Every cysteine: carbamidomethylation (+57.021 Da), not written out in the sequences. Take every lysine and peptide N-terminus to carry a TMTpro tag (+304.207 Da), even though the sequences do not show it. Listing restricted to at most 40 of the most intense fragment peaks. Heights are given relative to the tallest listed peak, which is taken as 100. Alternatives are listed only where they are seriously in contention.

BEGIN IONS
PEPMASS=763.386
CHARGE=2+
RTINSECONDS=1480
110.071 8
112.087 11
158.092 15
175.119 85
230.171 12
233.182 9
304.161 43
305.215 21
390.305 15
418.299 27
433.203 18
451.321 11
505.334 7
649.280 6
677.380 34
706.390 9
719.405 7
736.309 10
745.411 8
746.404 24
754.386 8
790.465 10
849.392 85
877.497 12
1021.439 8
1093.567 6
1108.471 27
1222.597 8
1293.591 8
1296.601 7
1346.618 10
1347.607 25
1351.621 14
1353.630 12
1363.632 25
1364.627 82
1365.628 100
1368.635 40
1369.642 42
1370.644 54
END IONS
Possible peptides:
#1 ISGDLSSEEER [0.99]
Modifications: only the fixed ones; Formula: C56[13C]7H105N15[15N]2O26; Theoretical neutral mass: 1524.7592 Da; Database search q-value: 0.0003; Protein match: Bromodomain and WD repeat-containing protein 1 (BRWD1, Q9NSI6); Location: 413-423; Taxon: Homo sapiens; Neutral mass: 1524.757 Da
Annotated peaks: 175.119 -> y1 | 304.161 -> y2 | 433.203 -> y3 | 649.280 -> y5 | 736.309 -> y6 | 849.392 -> y7 | 1021.439 -> y9 | 1108.471 -> y10 | 418.299 -> b1 | 505.334 -> b2 | 677.380 -> b4 | 790.465 -> b5 | 877.497 -> b6 | 1093.567 -> b8 | 1222.597 -> b9 | 158.092 -> y1-17 | 390.305 -> a1 | 754.386 -> parent-18^2 | 112.087 -> immonium R-17 | 305.215 -> tag ion

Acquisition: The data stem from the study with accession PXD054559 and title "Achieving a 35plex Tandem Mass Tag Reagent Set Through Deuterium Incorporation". The biological material was derived from Homo sapiens. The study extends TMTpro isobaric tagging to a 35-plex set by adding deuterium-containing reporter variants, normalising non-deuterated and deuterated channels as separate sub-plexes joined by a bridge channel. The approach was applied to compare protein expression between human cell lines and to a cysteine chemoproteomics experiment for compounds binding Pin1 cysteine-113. The sample: material: cells. Proteins were digested with trypsin. Peptide fragmentation: HCD.